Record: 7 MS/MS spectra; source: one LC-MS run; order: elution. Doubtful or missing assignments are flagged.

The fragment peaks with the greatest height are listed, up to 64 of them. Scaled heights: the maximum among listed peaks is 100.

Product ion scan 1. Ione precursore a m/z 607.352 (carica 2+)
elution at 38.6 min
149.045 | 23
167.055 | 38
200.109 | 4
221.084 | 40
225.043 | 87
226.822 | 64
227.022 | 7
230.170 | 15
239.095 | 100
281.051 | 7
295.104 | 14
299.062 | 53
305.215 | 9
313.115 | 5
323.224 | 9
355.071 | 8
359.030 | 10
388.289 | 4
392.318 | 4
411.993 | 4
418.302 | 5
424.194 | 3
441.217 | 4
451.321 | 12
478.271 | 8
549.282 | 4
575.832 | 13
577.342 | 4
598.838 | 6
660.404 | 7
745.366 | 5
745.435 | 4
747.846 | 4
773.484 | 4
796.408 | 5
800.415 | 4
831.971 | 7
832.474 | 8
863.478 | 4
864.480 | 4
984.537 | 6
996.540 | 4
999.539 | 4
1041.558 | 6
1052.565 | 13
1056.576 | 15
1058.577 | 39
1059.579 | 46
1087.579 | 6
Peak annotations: 441.217 [y3]; 796.408 [y6]; 418.302 [b1]; 660.404 [b3]; 773.484 [b4]; 424.194 [y3-NH3]; 598.838 [parent-NH3^2]; 305.215 [intact tag]
Ranked matches:
1) (tmtpro)-LNQLHER (confidence 0.80)

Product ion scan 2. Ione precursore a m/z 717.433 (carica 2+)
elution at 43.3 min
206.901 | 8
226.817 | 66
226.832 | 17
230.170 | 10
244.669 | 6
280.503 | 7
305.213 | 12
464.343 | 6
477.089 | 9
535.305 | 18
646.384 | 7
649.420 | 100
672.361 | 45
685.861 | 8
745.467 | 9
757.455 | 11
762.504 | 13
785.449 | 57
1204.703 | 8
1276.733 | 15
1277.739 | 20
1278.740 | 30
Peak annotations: 649.420 [y3]; 762.504 [y4]; 535.305 [b2]; 672.361 [b3]; 785.449 [b4]; 757.455 [a4]; 305.213 [intact tag]
Ranked matches:
1) (tmtpro)-TEHLPTK(tmtpro) (confidence 0.80)

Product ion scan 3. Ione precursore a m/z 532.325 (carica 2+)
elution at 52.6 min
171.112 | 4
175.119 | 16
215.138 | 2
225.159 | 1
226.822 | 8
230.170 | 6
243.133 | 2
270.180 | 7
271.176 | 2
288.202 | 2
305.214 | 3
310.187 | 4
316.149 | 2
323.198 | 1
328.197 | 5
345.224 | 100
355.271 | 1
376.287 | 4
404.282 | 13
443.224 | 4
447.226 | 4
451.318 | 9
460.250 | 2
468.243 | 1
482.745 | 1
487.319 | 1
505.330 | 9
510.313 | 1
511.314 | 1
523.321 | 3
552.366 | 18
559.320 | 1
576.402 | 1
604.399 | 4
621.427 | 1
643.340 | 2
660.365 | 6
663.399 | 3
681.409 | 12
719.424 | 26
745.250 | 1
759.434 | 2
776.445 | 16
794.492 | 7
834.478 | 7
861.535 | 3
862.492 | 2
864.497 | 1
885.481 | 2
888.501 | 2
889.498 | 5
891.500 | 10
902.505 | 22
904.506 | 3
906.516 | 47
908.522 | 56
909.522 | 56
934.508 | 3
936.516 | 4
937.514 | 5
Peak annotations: 175.119 [y1]; 288.202 [y2]; 345.224 [y3]; 460.250 [y4]; 559.320 [y5]; 660.365 [y6]; 404.282 [b1]; 505.330 [b2]; 604.399 [b3]; 719.424 [b4]; 776.445 [b5]; 271.176 [y2-NH3]; 328.197 [y3-NH3]; 443.224 [y4-NH3]; 643.340 [y6-NH3]; 487.319 [b2-H2O]; 376.287 [a1]; 576.402 [a3]; 523.321 [parent-H2O^2]; 316.149 [internal-TVD]; 305.214 [intact tag]
Ranked matches:
1) (tmtpro)-VTVDGLR (confidence 0.99)
Explained intensity: 41%

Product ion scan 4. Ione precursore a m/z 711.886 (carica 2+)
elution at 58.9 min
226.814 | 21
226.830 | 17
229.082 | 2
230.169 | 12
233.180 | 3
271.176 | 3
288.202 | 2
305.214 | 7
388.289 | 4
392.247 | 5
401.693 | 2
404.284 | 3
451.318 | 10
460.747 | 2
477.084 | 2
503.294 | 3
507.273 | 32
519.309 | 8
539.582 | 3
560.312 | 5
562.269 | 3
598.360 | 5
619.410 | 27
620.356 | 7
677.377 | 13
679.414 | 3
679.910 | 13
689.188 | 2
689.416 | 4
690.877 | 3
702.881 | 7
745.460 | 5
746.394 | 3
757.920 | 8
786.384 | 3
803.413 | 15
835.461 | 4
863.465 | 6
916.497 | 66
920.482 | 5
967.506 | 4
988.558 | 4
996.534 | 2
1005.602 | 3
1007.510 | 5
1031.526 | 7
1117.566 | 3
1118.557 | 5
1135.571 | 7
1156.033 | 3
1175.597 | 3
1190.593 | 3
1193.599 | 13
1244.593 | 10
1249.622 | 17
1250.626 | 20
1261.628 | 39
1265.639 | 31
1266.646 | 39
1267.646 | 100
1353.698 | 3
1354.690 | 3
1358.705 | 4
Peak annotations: 288.202 [y2]; 503.294 [y4]; 560.312 [y5]; 746.394 [y6]; 803.413 [y7]; 916.497 [y8]; 1031.526 [y9]; 392.247 [b1]; 507.273 [b2]; 620.356 [b3]; 677.377 [b4]; 863.465 [b5]; 920.482 [b6]; 1007.510 [b7]; 1135.571 [b8]; 271.176 [y2-NH3]; 786.384 [y7-NH3]; 1117.566 [b8-H2O]; 835.461 [a5]; 702.881 [parent-H2O^2]; 305.214 [intact tag]
Ranked matches:
1) (tmtpro)-SDIGWGSQIR (confidence 0.99)
Explained intensity: 31%

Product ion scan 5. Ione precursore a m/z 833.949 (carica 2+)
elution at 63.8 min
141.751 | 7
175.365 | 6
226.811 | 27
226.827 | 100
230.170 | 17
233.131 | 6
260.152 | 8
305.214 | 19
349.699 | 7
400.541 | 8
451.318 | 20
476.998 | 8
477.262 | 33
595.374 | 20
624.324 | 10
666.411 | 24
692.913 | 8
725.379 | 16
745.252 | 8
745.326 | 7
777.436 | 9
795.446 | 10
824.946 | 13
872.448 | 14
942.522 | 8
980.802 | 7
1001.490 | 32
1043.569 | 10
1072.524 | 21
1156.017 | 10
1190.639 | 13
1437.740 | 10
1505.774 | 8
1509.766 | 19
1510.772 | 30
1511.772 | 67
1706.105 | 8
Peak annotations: 451.318 [y1]; 595.374 [y3]; 666.411 [y4]; 795.446 [y5]; 942.522 [y6]; 1043.569 [y7]; 1190.639 [y8]; 477.262 [b2]; 725.379 [b4]; 872.448 [b5]; 1001.490 [b6]; 1072.524 [b7]; 777.436 [y5-H2O]; 824.946 [parent-H2O^2]; 305.214 [intact tag]
Ranked matches:
1) (tmtpro)-GDFTFEAGSK(tmtpro) (confidence 0.99)
Explained intensity: 41%

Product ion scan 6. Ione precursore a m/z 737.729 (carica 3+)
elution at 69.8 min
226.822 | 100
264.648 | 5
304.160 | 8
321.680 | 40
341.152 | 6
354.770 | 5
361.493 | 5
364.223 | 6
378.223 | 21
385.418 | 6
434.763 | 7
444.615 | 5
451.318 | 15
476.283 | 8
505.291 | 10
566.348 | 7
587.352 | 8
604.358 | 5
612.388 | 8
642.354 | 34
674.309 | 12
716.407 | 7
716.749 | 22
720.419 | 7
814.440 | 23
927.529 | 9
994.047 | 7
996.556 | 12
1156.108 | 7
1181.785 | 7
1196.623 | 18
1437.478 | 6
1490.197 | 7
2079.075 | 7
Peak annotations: 814.440 [y7]; 927.529 [y8]; 1196.623 [y11]; 505.291 [b2]; 642.354 [b3]; 321.680 [b3^2]; 378.223 [b4^2]; 434.763 [b5^2]
Ranked matches:
1) (tmtpro)-AEHILM(ox)PGDIPVIQSDR (confidence 0.90)
Explained intensity: 35%

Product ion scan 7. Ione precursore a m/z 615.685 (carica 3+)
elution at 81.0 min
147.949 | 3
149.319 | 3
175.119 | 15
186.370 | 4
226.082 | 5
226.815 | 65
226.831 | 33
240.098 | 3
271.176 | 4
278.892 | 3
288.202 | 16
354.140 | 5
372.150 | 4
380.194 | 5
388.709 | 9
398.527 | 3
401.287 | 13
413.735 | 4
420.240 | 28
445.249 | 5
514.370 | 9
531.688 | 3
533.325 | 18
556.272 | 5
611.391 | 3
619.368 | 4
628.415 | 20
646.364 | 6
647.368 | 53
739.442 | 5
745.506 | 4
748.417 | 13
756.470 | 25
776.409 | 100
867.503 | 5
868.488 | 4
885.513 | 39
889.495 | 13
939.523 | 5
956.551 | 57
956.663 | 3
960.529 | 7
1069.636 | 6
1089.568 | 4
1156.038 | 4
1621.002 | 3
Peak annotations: 175.119 [y1]; 288.202 [y2]; 401.287 [y3]; 514.370 [y4]; 628.415 [y5]; 756.470 [y6]; 885.513 [y7]; 956.551 [y8]; 1069.636 [y9]; 420.240 [b1]; 533.325 [b2]; 647.368 [b3]; 776.409 [b4]; 889.495 [b5]; 960.529 [b6]; 1089.568 [b7]; 271.176 [y2-NH3]; 611.391 [y5-NH3]; 739.442 [y6-NH3]; 867.503 [y7-H2O]; 868.488 [y7-NH3]; 939.523 [y8-NH3]; 619.368 [a3]; 748.417 [a4]; 354.140 [internal-EQN-H2O]; 372.150 [internal-EQN]
Ranked matches:
1) (tmtpro)-DLNELAEQNLILR (confidence 0.99)
Explained intensity: 74%

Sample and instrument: For digestion, trypsin was used. What were the spectra measured on? Orbitrap Fusion Lumos.